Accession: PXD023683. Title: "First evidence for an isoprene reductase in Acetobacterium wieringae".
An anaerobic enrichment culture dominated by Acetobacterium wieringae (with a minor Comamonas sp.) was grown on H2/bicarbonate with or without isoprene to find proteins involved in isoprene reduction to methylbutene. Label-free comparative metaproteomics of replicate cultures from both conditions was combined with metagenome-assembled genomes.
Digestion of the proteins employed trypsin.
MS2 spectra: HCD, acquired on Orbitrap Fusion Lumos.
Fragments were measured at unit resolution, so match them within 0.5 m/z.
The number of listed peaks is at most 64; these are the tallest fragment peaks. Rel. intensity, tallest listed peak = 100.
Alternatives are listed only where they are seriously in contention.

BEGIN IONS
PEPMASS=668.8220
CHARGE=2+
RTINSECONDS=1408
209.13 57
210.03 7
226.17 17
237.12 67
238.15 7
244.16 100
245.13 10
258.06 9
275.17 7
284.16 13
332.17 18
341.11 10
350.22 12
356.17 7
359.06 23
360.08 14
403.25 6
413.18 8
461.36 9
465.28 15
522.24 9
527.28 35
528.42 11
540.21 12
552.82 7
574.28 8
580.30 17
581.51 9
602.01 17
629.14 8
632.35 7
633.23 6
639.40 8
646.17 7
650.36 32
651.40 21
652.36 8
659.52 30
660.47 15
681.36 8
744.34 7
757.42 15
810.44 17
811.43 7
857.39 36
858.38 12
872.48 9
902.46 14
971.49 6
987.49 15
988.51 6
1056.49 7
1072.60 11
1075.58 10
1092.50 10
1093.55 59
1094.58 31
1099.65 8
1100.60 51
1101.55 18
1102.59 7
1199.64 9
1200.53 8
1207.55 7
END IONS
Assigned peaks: {"244.16": "y(2)", "527.28": "y(5)", "757.42": "y(7)", "872.48": "y(8)", "987.49": "y(9)", "1100.60": "y(10)", "1199.64": "y(11)", "237.12": "b(2)", "350.22": "b(3)", "465.28": "b(4)", "580.30": "b(5)", "681.36": "b(6)", "810.44": "b(7)", "1093.55": "b(10)", "226.17": "y(2)-18", "413.18": "y(4)-17", "332.17": "b(3)-18", "1075.58": "b(10)-18", "209.13": "a(2)", "341.11": "y(3)-18 or b(6)^2", "659.52": "parent-18^2", "528.42": "y(5)+i", "811.43": "b(7)+i", "988.51": "y(9)+i", "1094.58": "b(10)+i", "1101.55": "y(10)+i"}
Proposed peptides:
  HVIDN[Deamidated]TEPADPK [99%]
Modified residues: deamidation on N5 | Formula: C57H89N15O22 | Precursor error: -0.9 ppm | Share of listed intensity explained: 61% | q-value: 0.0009 | Neutral mass: 1335.629 Da | Order taken from the database: P8-D10, P11-K12